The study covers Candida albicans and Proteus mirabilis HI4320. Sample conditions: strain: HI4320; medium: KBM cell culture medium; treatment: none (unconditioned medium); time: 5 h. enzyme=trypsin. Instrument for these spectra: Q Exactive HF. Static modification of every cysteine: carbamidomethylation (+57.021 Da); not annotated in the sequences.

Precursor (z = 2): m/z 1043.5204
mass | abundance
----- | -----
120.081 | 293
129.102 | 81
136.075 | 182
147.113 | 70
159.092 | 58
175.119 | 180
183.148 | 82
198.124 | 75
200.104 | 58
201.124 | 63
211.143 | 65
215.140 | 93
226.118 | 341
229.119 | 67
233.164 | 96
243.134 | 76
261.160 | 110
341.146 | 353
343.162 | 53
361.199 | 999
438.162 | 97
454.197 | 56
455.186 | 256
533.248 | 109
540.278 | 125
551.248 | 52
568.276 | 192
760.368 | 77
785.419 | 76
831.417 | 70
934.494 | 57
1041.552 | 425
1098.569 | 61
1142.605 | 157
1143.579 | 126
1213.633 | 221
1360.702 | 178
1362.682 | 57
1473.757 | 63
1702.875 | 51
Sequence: SAPQDNLFATPIANLGDWR
Match confidence: 99%
PTMs: none
Chemical formula: C93H140N26O29
Calculated mass: 2085.0280 Da
Intensity explained: 72%
Backbone bonds with an ion: 10 of 18
Neutral mass: 2085.026 Da
Stretches of unproven order: S1-Q4, D5-L7, P11-I12, N14-L15, G16-D17
Peak annotations:
m/z 175.119: y(1)
m/z 361.199: y(2)
m/z 533.248: y(4)
m/z 760.368: y(6)
m/z 831.417: y(7)
m/z 1041.552: y(9)
m/z 1142.605: y(10)
m/z 1213.633: y(11)
m/z 1360.702: y(12)
m/z 1702.875: y(15)
m/z 785.419: y(14)-H2O^2+
m/z 183.148: int. PI-CO
m/z 198.124: int. PQ-CO
m/z 211.143: int. PI
m/z 226.118: int. PQ
m/z 233.164: int. LF-CO
m/z 261.160: int. LF
m/z 341.146: int. PQD
m/z 343.162: int. DNL
m/z 568.276: int. PQDNL
m/z 120.081: imm(F)
m/z 159.092: imm(W)